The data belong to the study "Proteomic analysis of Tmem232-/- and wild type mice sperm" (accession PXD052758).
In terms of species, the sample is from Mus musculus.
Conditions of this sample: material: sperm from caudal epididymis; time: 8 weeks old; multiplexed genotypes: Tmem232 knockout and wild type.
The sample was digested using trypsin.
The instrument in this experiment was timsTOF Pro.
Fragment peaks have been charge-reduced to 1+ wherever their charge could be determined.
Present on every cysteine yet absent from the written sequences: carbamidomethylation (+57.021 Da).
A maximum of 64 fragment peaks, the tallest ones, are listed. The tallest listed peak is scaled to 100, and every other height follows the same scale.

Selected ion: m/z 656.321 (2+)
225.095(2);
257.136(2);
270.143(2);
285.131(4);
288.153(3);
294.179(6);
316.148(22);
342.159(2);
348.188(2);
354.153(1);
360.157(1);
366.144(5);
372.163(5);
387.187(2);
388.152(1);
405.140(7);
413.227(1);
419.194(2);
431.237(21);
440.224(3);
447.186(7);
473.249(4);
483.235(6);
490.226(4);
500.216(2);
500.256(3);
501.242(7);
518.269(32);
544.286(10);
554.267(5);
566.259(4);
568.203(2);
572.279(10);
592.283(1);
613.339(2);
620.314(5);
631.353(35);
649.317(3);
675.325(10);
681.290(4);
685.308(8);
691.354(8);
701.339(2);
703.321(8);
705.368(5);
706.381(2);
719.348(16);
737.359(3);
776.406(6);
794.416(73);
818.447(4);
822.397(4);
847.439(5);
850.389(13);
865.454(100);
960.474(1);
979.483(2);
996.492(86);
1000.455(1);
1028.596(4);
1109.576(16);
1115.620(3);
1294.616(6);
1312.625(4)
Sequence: SDIMAYLSHFK
Posterior probability: 0.99
Matched intensity: 72%
Cleavages seen: 8 of 10
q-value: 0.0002
From protein: Epididymal secretory glutathione peroxidase (Gpx5, P21765)
Protein positions: 209-219
Taxon: Mus musculus
Ion assignments:
294.179,y2
431.237,y3
518.269,y4
631.353,y5
794.416,y6
865.454,y7
996.492,y8
1109.576,y9
316.148,b3
447.186,b4
681.290,b6
413.227,y3-H2O
500.256,y4-H2O
501.242,y4-NH3
613.339,y5-H2O
776.406,y6-H2O
847.439,y7-H2O
500.216,b5-H2O
1000.455,b9-H2O
288.153,a3
419.194,a4
257.136,int HF-CO
285.131,int HF
348.188,int AYL
354.153,int SHF-H2O
360.157,int DIM
366.144,int MAY
372.163,int SHF